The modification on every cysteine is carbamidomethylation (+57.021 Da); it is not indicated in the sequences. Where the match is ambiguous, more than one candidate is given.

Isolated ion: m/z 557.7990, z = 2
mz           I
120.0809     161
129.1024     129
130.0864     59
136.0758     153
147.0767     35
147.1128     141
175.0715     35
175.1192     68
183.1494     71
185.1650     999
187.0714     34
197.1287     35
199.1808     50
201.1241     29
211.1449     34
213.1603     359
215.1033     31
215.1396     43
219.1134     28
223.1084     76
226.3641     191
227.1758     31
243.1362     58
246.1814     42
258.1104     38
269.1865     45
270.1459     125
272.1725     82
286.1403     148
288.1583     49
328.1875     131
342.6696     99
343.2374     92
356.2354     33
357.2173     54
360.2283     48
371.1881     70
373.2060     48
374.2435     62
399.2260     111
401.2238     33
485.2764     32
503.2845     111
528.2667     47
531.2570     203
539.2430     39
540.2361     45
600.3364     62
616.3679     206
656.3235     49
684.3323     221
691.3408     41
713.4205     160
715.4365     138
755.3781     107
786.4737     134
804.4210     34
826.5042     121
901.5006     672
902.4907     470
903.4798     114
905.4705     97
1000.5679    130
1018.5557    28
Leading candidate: LVFAPADEPR
Assignment confidence: near certain, 98%
Modified residues: none
Explained intensity: 27%
Bond coverage: 5 of 9
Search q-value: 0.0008
Species: Homo sapiens
Residues the ladder does not order: L1-V2, P5-E8
Ion assignments:
y1: 175.1192
y2: 272.1725
y6: 684.3323
y6^2: 342.6696
b2: 213.1603
b3: 360.2283
a2: 185.1650
Imm-F: 120.0809
Likely co-fragmented peptide: IVDAVIEQVK, 2+, precursor 557.33. Ions: y1 147.1128, y2 246.1814, b3 328.1875, y3 374.2435, b4 399.2260, y4 503.2845, y5 616.3679, y6 715.4365, y7 786.4737, y8 901.5006, y9 1000.5679

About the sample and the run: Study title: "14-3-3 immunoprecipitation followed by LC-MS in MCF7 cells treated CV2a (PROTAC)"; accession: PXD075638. Source organism: Homo sapiens. Digest: trypsin. Setup: Orbitrap Exploris 480, HCD.